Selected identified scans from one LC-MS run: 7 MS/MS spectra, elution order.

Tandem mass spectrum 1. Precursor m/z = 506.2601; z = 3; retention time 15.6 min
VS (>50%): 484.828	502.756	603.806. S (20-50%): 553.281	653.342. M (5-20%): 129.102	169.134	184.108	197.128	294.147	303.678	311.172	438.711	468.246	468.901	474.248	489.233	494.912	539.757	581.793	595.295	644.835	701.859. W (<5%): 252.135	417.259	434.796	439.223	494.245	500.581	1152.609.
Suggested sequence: NPVTTGC[Carbamidomethyl]NQKNRK (99%)
Chemical formula: C60H105N23O21S
Monoisotopic mass: 1515.7576 Da
Mass error: +0.6 ppm
Matched intensity: 71%
Precursor neutral mass: 1515.758 Da
Assigned peaks:
- y10++, 603.806
- y8++, 502.756
- y9++, 553.281
- y11++, 653.342
- PV-CO internal, 169.134
- y10-NH3++, 595.295
- b3-NH3, 294.147
- y1-H2O, 129.102
- y12++, 701.859
- a2, 184.108
- PV internal, 197.128
- y12+++, 468.246
- b3, 311.172
- y11-NH3++, 644.835
- y7++, 474.248
- y8-NH3++, 494.245
- y3, 417.259
- precursor-NH3+++, 500.581

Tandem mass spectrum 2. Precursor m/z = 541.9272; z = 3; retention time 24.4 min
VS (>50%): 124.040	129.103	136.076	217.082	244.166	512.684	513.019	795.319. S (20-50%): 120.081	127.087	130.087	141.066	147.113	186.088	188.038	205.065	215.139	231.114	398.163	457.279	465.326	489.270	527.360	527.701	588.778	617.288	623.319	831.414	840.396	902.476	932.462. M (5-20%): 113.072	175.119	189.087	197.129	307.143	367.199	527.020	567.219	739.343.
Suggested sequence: VGYAGPM[Oxidation]TGAQAHYGK (90%)
Chemical formula: C71H106N20O22S
Monoisotopic mass: 1622.7511 Da
Mass error: +5.3 ppm
Matched intensity: 26%
Precursor neutral mass: 1622.760 Da
Assigned peaks:
- Imm-Y, 136.076
- a2, 129.103
- y1, 147.113
- y11++, 588.778
- y8, 831.414
- y12++, 617.288
- y9, 932.462
- y1-NH3, 130.087
- y3, 367.199

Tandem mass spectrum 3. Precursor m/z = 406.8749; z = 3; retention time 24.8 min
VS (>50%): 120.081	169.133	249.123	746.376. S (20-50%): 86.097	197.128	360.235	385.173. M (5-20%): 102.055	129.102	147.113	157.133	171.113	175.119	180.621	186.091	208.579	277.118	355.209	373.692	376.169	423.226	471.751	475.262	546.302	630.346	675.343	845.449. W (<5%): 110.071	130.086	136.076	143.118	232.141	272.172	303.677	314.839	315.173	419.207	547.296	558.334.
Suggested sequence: FEPVAEADGKR (99%)
Chemical formula: C53H83N15O18
Monoisotopic mass: 1217.6041 Da
Mass error: -1.0 ppm
Matched intensity: 72%
Precursor neutral mass: 1217.603 Da
Assigned peaks:
- Imm-F, 120.081
- y7, 746.376
- PV-CO internal, 169.133
- a2, 249.123
- PV internal, 197.128
- y3, 360.235
- y1, 175.119
- y9++, 471.751
- y5, 546.302
- y8, 845.449
- y6, 675.343
- y3++, 180.621
- y7++, 373.692
- y4, 475.262
- b2, 277.118
- Imm-E, 102.055
- y8++, 423.226
- VA internal, 171.113
- y9+++, 314.839
- VA-CO internal, 143.118

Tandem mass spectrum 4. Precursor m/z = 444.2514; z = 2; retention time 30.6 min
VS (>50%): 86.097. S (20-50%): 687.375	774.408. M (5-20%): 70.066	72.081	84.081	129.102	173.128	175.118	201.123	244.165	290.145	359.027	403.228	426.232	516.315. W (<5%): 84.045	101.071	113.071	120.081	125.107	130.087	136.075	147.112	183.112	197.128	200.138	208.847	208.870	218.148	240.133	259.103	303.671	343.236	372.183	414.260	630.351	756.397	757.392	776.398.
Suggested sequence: LSGNLLDR (99%)
Chemical formula: C37H66N12O13
Monoisotopic mass: 886.4872 Da
Mass error: +1.1 ppm
Matched intensity: 70%
Precursor neutral mass: 886.488 Da
Assigned peaks:
- Imm-L/I, 86.097
- y7, 774.408
- y6, 687.375
- y1, 175.118
- a2, 173.128
- y3, 403.228
- b2, 201.123
- y4, 516.315
- y2, 290.145
- y5, 630.351
- b2-H2O, 183.112
- b3-H2O, 240.133
- SGN internal, 259.103
- b4, 372.183
- y7-H2O, 756.397

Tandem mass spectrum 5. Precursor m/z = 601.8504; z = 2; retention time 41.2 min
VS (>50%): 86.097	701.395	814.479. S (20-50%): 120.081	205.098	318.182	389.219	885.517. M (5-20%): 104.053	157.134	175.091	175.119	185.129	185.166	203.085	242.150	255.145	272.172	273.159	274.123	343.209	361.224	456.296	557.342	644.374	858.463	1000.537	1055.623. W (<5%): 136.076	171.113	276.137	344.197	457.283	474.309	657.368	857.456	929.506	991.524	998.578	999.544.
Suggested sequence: FGLAIGSTIAPR (99%)
Chemical formula: C55H91N15O15
Monoisotopic mass: 1201.6819 Da
Mass error: +3.6 ppm
Matched intensity: 83%
Precursor neutral mass: 1201.686 Da
Assigned peaks:
- y7, 701.395
- Imm-L/I, 86.097
- y8, 814.479
- b3, 318.182
- y9, 885.517
- b4, 389.219
- b2, 205.098
- Imm-F, 120.081
- y6, 644.374
- a4, 361.224
- GLA internal, 242.150
- y2, 272.172
- y2-NH3, 255.145
- LA-CO internal, 157.134
- y3, 343.209
- y5, 557.342
- y1, 175.119
- y4, 456.296
- LA internal, 185.129
- y11, 1055.623
- GL internal, 171.113

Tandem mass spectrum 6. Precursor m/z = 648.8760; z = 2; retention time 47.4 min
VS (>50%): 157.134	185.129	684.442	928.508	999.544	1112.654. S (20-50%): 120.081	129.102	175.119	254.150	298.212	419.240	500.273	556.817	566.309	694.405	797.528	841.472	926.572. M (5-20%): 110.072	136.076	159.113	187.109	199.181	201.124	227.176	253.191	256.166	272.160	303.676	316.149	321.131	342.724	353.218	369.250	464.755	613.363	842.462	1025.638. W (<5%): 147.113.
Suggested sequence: ALLASFKFPFR (99%)
Chemical formula: C65H97N15O13
Monoisotopic mass: 1295.7390 Da
Mass error: -1.2 ppm
Matched intensity: 61%
Precursor neutral mass: 1295.737 Da
Assigned peaks:
- a2, 157.134
- b2, 185.129
- y7, 928.508
- y8, 999.544
- y4, 566.309
- b3, 298.212
- y5, 694.405
- y9++, 556.817
- y1, 175.119
- y8++, 500.273
- y3, 419.240
- y6, 841.472
- Imm-F, 120.081
- y7++, 464.755
- y10++, 613.363
- LL-CO internal, 199.181
- LL internal, 227.176
- b4, 369.250
Probable second peptide in the scan: AISVELPTVLVR (2+), giving b3 272.160, y6 684.442, y7 797.528, y8 926.572, y9 1025.638

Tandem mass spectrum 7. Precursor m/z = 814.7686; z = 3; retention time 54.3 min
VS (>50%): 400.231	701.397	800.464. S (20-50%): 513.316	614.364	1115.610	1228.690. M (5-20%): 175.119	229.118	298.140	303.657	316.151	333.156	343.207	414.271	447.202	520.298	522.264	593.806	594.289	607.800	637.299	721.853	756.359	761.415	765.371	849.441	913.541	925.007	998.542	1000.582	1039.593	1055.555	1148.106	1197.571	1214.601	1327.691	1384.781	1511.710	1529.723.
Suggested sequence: FGQNFLVDHGVIDSIVSTIGPAR (99%)
Chemical formula: C110H172N30O33
Monoisotopic mass: 2441.2703 Da
Mass error: +5.6 ppm
Matched intensity: 88%
Protein: Ribosomal RNA small subunit methyltransferase A (rsmA, A0A0J5XJB0)
Precursor neutral mass: 2441.284 Da
Assigned peaks:
- y7, 701.397
- y8, 800.464
- y4, 400.231
- y11, 1115.610
- y6, 614.364
- y5, 513.316
- y12, 1228.690
- b11, 1214.601
- y10, 1000.582
- y3, 343.207
- b14-H2O++, 756.359
- y9, 913.541
- y1, 175.119
- y14, 1384.781
- b14++, 765.371
- b12, 1327.691
- y18++, 925.007
- b11-NH3, 1197.571
- b13++, 721.853
- y15++, 761.415
- ID internal, 229.118
- IDS-H2O internal, 298.140
- IDS internal, 316.151
- b11++, 607.800
- y20++, 1055.555
- b4, 447.202
- b3, 333.156
- y19++, 998.542
- b14, 1529.723
- y22++, 1148.106
- b14-H2O, 1511.710

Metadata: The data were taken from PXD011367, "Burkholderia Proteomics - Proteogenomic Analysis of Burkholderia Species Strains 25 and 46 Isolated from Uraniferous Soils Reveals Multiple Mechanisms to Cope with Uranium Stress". Material from Burkholderia sp. H5.7(2011) was analysed. Cell pellets lysed in SDS buffer with freeze-thaw and bead beating; SDS-PAGE lanes cut into four sections, in-gel trypsin digestion; nanoLC C18 60 min gradient, Q Exactive HF data-dependent MS/MS; three technical replicates. The sample: strain: SRS-46; genome: SAMN08567954; material: cells; treatment: untreated (no uranium); dose: 0 µM uranium; time: 1 day; medium: 4 M medium with 0.04% yeast extract. Proteolysis: trypsin.